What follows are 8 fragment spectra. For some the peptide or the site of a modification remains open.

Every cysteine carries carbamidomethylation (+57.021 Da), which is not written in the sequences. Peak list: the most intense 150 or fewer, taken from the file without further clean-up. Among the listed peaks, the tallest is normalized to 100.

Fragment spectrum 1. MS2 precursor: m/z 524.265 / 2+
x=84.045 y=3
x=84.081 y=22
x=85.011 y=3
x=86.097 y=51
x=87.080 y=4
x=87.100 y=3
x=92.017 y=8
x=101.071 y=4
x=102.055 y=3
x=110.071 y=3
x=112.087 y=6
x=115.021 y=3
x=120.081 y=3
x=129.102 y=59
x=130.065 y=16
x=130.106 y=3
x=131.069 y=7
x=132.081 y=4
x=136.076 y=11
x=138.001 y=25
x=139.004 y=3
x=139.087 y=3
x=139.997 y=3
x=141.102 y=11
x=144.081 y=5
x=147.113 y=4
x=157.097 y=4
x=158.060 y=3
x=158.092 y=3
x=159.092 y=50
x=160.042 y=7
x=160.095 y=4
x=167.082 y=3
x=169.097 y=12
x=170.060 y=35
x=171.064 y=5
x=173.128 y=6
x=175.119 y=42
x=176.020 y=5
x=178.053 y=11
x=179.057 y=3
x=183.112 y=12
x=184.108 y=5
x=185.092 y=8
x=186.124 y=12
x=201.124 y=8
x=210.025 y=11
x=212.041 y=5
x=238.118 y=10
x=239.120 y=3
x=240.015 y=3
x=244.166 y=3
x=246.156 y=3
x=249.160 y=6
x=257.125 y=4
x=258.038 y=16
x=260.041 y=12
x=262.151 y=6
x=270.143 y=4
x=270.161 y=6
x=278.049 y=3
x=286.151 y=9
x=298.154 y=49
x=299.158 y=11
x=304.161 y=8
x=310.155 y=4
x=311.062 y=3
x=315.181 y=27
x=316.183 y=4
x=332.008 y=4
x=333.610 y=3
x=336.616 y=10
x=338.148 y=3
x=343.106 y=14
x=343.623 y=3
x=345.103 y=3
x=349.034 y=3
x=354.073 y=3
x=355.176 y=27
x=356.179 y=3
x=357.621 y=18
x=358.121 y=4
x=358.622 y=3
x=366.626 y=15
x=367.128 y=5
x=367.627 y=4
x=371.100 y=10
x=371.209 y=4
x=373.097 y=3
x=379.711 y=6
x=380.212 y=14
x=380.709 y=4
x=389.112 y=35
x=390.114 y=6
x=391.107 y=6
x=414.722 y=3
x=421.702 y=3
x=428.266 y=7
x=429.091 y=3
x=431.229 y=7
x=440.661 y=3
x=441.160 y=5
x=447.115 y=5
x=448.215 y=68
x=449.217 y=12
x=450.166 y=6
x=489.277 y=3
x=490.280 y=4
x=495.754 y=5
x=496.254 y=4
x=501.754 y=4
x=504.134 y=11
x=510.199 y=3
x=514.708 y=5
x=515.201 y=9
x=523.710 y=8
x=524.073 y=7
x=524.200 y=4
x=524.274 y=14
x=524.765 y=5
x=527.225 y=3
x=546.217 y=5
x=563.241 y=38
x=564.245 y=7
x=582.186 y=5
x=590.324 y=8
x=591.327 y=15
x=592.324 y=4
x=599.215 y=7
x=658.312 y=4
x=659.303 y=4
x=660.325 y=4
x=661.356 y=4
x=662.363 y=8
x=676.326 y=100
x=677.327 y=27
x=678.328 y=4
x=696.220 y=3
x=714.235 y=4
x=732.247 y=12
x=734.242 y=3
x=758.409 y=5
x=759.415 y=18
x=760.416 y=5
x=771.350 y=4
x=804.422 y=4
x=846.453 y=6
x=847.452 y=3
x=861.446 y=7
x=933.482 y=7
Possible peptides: none found
Observed mass: 1046.515 Da

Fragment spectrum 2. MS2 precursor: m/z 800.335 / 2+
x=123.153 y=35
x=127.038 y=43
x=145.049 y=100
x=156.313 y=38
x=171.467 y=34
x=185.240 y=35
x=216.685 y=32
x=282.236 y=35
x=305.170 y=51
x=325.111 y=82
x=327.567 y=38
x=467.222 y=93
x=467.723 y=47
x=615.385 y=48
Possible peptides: unidentified
Observed mass: 1598.655 Da

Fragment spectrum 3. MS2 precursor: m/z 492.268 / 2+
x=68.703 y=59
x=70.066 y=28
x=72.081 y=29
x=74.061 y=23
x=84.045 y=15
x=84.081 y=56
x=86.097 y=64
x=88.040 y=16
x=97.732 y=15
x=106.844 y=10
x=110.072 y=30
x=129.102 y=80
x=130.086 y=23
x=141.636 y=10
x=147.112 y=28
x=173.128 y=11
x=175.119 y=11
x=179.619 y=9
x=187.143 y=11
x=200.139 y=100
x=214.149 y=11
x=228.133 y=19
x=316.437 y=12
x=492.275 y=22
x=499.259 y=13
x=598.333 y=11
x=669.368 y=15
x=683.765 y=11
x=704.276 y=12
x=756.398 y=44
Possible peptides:
* NLSAVTGHGK	95%
Observed mass: 982.521 Da
Residues the ladder does not order: N1-L2, T6-G9
Fragment annotation: 72.081 immonium V, 74.061 immonium T, 84.081 immonium K-NH3, 86.097 immonium L/I, 110.072 immonium H, 129.102 y(1)-H2O, 130.086 y(1)-NH3, 147.112 y(1), 200.139 a(2), 228.133 b(2), 499.259 y(5), 598.333 y(6), 669.368 y(7), 756.398 y(8)

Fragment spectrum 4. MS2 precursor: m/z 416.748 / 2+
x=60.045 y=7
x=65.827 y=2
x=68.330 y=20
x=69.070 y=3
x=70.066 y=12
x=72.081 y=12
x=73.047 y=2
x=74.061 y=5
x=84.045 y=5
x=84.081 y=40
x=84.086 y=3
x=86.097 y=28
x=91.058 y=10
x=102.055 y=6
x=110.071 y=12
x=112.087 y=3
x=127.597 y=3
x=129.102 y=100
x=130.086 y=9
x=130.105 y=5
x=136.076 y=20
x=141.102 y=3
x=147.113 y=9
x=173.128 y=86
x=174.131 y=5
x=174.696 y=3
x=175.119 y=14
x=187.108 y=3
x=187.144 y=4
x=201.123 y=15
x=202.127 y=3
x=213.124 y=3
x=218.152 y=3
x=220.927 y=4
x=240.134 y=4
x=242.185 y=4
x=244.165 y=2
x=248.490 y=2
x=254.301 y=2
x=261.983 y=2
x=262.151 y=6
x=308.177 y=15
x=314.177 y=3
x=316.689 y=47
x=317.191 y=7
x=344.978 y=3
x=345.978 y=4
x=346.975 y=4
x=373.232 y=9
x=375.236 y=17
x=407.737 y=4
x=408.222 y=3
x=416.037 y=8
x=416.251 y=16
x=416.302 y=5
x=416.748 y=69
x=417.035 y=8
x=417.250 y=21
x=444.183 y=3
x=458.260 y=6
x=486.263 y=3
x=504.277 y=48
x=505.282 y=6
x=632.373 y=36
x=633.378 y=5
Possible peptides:
* SLKEISR	95%
Observed mass: 831.481 Da
Residues the ladder does not order: none
Fragment annotation: 60.045 a(1), 84.045 immonium E-H2O, 84.081 immonium K-NH3, 86.097 immonium L/I, 102.055 immonium E, 112.087 immonium R-NH3, 173.128 a(2), 174.131 a(2) 13C, 175.119 y(1), 201.123 b(2), 202.127 b(2) 13C, 242.185 internal-LK, 262.151 y(2), 308.177 y(5)-NH3++, 316.689 y(5)++, 317.191 y(5)++ 13C, 373.232 y(6)++, 375.236 y(3), 416.748 precursor++, 417.250 precursor++ 13C, 458.260 b(4), 486.263 y(4)-H2O, 504.277 y(4), 505.282 y(4) 13C, 632.373 y(5), 633.378 y(5) 13C

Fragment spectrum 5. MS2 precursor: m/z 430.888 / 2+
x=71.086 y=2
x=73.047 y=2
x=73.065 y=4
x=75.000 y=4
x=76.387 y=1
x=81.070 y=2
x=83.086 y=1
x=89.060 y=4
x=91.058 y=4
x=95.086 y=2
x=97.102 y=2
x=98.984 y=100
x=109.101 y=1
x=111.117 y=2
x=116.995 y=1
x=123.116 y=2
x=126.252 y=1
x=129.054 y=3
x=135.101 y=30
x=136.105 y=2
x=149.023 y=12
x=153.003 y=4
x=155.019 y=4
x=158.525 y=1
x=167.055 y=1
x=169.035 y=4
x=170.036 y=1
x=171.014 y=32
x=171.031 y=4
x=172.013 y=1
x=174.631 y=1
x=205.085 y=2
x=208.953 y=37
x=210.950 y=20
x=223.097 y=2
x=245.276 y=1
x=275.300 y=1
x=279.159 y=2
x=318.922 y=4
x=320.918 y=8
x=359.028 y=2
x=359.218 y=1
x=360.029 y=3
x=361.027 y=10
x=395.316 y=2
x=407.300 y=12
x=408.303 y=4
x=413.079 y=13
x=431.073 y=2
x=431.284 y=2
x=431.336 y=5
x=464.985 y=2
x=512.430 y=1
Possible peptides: none found
Observed mass: 859.761 Da

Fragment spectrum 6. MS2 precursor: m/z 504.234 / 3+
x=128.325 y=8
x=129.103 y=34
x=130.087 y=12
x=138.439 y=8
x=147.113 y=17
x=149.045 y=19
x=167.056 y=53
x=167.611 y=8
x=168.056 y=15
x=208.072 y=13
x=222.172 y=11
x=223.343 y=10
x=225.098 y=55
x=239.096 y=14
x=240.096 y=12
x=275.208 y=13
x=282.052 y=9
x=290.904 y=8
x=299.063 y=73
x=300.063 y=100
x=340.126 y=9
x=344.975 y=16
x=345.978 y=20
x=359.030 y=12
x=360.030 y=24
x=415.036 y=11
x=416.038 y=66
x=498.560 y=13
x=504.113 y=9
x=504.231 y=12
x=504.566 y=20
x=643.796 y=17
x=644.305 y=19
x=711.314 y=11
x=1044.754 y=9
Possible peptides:
* SHDGEGKSHDGEKK	90%
Source protein: Dehydrin HIRD11 (HIRD11, Q9SLJ2)
Observed mass: 1509.680 Da
Residues the ladder does not order: S1-H2, G4-K7, S8-E12
Fragment annotation: 129.103 y(1)-H2O, 130.087 y(1)-NH3, 147.113 y(1), 225.098 b(2), 275.208 y(2), 340.126 b(3), 498.560 precursor-NH3+++, 504.231 precursor+++, 504.566 precursor+++ 13C, 643.796 y(12)++, 711.314 b(7)

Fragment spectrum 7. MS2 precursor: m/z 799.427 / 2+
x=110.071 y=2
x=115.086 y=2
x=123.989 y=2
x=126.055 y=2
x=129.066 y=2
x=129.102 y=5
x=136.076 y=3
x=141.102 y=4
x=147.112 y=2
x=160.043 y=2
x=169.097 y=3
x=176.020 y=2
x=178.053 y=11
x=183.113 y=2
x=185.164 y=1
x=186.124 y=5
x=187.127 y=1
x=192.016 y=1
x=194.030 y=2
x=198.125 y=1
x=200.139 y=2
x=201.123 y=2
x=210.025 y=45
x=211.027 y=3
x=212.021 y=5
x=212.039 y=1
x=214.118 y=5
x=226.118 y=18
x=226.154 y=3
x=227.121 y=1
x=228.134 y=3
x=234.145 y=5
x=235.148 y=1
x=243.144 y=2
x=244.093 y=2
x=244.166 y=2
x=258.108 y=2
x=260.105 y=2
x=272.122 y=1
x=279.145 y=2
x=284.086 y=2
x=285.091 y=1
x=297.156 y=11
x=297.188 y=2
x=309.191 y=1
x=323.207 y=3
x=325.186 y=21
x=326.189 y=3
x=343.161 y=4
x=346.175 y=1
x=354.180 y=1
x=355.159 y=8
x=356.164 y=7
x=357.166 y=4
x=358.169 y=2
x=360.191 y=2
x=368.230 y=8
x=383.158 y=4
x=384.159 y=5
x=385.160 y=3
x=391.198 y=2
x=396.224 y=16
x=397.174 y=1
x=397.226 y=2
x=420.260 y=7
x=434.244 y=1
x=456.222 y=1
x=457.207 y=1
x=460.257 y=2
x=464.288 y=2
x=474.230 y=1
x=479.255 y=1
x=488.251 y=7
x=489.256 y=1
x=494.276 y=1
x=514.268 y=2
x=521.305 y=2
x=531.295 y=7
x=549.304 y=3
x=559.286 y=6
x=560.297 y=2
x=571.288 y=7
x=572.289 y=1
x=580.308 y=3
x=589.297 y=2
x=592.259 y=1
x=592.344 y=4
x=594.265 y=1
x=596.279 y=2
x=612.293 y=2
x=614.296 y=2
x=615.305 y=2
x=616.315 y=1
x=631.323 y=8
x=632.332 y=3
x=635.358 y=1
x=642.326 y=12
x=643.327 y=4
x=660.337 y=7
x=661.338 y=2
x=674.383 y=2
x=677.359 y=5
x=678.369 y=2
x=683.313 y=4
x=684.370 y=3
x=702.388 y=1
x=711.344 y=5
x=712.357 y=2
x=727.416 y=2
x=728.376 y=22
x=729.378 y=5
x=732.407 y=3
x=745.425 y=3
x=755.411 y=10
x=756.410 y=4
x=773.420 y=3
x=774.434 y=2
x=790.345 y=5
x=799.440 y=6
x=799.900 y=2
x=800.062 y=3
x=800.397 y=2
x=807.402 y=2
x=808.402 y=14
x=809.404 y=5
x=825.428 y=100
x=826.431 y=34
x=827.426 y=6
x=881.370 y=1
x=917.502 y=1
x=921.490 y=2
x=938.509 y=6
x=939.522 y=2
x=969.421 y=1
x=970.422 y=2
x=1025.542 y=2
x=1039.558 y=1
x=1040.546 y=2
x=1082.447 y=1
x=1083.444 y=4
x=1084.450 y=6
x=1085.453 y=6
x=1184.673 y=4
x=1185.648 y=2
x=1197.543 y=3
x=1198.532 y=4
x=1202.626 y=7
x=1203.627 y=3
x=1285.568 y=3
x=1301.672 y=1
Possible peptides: unidentified
Observed mass: 1596.839 Da

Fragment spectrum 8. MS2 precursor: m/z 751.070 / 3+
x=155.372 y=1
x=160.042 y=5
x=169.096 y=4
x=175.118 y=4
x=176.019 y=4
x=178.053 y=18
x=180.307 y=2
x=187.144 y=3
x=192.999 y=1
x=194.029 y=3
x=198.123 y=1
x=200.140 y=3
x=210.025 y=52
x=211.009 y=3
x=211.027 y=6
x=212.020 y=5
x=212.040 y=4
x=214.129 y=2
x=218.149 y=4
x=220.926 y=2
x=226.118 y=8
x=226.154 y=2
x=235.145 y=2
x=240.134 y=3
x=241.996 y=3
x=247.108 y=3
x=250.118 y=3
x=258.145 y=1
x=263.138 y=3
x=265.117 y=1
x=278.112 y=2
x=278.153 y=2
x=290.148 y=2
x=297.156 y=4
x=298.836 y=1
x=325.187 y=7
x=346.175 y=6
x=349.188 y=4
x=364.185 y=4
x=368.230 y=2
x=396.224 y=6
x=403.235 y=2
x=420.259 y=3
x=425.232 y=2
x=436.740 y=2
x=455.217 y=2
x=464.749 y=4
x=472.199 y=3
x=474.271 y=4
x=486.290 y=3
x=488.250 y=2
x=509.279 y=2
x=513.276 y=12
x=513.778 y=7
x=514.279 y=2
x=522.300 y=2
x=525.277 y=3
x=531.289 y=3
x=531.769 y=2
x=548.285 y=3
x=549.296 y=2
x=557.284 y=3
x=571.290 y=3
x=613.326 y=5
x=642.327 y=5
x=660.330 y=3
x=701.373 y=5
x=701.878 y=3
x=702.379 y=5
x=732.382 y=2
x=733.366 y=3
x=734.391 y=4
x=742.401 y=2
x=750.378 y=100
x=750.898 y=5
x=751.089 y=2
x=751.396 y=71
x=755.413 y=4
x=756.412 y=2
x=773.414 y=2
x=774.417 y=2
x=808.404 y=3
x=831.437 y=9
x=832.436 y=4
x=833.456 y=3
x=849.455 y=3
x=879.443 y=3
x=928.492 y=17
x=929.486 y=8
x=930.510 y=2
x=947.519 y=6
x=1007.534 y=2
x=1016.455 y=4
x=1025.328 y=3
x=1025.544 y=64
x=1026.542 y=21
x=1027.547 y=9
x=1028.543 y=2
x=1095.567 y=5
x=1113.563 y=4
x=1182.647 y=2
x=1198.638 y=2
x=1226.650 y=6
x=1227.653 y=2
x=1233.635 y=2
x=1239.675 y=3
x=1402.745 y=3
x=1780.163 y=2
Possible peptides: no confident match
Observed mass: 2250.188 Da

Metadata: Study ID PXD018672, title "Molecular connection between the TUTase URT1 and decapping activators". Species: Arabidopsis thaliana. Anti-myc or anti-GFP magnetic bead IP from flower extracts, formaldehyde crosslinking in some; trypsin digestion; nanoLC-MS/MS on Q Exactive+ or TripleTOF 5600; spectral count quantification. The proteins were cleaved with trypsin.